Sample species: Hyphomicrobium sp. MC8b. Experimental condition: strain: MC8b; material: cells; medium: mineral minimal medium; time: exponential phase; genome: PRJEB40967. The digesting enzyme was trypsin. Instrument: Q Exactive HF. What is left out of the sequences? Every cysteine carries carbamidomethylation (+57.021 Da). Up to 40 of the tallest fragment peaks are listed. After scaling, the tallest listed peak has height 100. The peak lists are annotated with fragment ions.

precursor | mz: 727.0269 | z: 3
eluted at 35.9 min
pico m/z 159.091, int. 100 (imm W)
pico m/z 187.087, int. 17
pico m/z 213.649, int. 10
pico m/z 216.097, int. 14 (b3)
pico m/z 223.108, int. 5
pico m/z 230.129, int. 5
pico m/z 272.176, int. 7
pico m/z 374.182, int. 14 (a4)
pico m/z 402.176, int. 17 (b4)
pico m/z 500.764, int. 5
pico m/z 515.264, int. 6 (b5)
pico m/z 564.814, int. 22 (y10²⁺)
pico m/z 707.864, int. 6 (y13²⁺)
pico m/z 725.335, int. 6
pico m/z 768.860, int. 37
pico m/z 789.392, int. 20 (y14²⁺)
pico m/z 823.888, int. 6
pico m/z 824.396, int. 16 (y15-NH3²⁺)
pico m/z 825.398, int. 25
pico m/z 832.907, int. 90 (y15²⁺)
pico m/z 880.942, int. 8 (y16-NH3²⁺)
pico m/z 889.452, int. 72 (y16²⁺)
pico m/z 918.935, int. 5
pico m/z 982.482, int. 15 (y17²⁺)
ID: SGAWLSYNGDRIGQGRENAK
Estimated confidence: probable, 90%
Monoisotopic mass: 2178.0566 Da
Error: +1.0 ppm
Intensity explained: 76%
Bonds covered: 6 of 19
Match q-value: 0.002